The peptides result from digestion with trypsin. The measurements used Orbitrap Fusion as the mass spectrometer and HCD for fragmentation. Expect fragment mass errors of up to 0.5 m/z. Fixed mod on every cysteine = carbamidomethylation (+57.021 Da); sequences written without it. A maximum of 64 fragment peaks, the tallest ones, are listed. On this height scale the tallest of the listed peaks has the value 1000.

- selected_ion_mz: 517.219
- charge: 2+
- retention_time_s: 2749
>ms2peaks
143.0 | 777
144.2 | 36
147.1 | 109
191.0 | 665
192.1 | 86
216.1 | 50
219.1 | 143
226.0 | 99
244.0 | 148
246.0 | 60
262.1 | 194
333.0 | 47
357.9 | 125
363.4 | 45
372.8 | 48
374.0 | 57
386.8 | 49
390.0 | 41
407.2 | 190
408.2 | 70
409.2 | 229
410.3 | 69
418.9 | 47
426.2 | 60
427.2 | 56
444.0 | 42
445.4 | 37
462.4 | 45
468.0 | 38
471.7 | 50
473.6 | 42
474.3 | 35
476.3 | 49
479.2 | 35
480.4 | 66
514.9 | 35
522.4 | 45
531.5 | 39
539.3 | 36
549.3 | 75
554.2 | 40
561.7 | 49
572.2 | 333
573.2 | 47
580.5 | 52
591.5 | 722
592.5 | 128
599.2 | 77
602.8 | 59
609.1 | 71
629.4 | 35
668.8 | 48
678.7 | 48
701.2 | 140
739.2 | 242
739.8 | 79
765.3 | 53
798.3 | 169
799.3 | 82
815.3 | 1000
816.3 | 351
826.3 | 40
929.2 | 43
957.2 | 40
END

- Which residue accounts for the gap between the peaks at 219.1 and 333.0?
  It works out to 113.9, which fits asparagine (N) (residue mass 114.0).

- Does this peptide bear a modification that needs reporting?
  No.

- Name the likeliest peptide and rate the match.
  SMNEYFDK
Posterior probability: 0.99

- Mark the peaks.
  147.1 is y1, 191.0 is a2, 219.1 is b2, 262.1 is y2, 333.0 is b3, 409.2 is y3, 410.3 is y3 13C, 554.2 is y4-H2O, 572.2 is y4, 573.2 is y4 13C, 701.2 is y5, 798.3 is y6-NH3, 799.3 is y6-NH3 13C, 815.3 is y6, 816.3 is y6 13C